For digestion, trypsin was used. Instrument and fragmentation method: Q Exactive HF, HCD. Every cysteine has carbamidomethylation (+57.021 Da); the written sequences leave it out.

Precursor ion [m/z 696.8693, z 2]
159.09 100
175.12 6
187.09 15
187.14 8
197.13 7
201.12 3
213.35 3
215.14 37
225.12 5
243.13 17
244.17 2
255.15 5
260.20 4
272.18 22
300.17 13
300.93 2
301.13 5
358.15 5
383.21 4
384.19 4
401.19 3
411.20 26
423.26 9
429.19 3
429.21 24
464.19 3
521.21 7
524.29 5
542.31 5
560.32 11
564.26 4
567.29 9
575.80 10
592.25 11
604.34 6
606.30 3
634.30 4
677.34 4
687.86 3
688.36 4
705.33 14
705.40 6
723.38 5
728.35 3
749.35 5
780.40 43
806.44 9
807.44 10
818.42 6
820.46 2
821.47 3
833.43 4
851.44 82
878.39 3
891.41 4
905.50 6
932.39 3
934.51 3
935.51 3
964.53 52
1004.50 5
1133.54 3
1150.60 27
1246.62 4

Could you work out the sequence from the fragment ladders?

The precursor's neutral mass is 1391.724 Da, given m/z 696.8693 and charge 2+.

Take water plus a proton (19.018) as the start and read the y series from the C-terminus:
y2 260.20: +241.18 = a gap that fits K + L/I (order open)
y3 423.26: +163.06 = Y
y4 560.32: +137.06 = H
y5 723.38: +163.06 = Y
y6 780.40: +57.02 = G
y7 851.44: +71.04 = A
y8 964.53: +113.09 = L/I
y9 1150.60: +186.07 = W
Intact peptide (MH+) less the final y ion: 242.13 = a gap that fits E + L/I, or K + N (order open)

b series, reading in from the N-terminus, initial value a proton (1.007):
b2 243.13: +242.12 = a gap that fits E + L/I, or K + N (order open)
b3 429.21: +186.08 = W
b? 1133.54: +704.33 = a gap, left open
b? 1246.62: +113.08 = L/I
From the final b ion to the whole peptide (MH+ minus water): 128.10 = K

That gives (242.12 Da)WLAGYHYLK; these steps do not settle the rest. Any L could be I.

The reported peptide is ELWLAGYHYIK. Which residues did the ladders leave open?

242.12 Da is EL, whose residues add up to 242.127.
Peptide mass: 1391.724 Da (calculated).

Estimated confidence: 0.99
Ions assigned: 159.09 immonium W | 851.44 y7 | 964.53 y8 | 780.40 y6 | 215.14 a2 | 1150.60 y9 | 411.20 b3-H2O | 429.21 b3 | 272.18 internal LW-CO | 243.13 b2 | 300.17 internal LW | 560.32 y4 | 575.80 y9(2+) | 567.29 y9-NH3(2+) | 423.26 y3 | 521.21 internal GYHY | 723.38 y5 | 542.31 y4-H2O | 301.13 internal YH | 524.29 b4-H2O | 225.12 b2-H2O | 358.15 internal GYH | 260.20 y2 | 1246.62 b10 | 688.36 precursor-NH3(2+) | 1133.54 b9 | 687.86 precursor-H2O(2+) | 464.19 internal YHY | 429.19 internal AGYH
Likely interfering peptide: TLGQHLGINVM[+15.9949]VTTGGTTLR, charge 3, m/z 695.71; its peaks: 175.12 y1 | 604.34 y6 | 806.44 y8 | 820.46 b8 | 905.50 y9 | 934.51 b9